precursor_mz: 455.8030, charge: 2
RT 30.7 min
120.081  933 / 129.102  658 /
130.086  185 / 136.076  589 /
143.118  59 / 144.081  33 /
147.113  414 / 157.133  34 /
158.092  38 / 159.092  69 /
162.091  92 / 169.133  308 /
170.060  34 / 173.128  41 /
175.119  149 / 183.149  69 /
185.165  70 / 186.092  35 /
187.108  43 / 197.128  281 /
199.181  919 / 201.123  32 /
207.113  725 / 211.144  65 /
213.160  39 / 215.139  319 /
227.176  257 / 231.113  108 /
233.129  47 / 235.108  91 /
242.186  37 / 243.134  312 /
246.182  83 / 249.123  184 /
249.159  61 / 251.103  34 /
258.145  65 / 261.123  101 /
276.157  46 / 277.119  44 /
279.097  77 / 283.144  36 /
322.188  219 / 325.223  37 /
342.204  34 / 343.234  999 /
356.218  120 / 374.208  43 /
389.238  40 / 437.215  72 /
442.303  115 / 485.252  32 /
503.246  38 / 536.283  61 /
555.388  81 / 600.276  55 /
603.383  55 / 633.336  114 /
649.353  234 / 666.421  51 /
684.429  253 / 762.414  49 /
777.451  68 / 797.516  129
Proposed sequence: ILEIVPVK
Estimated probability: 0.99
Not ruled out: none in contention
Mods: none
Calculated mass: 909.5899 Da
Precursor error: +1.7 ppm
Share of listed intensity explained: 40%
Observed mass: 909.591 Da
Ion assignments: y1 +K = 147.113, y2 +V = 246.182, y3 +P = 343.234, y4 +V = 442.303, y5 +I = 555.388, y6 +E = 684.429, y7 +L = 797.516, b2 +IL = 227.176, b3 +E = 356.218, y1-H2O = 129.102, y1-NH3 = 130.086, y3-H2O = 325.223, y6-H2O = 666.421, a2 = 199.181, EIV internal = 342.204

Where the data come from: The sample was digested using trypsin. Acquisition details: instrument Q Exactive HF, fragmentation HCD.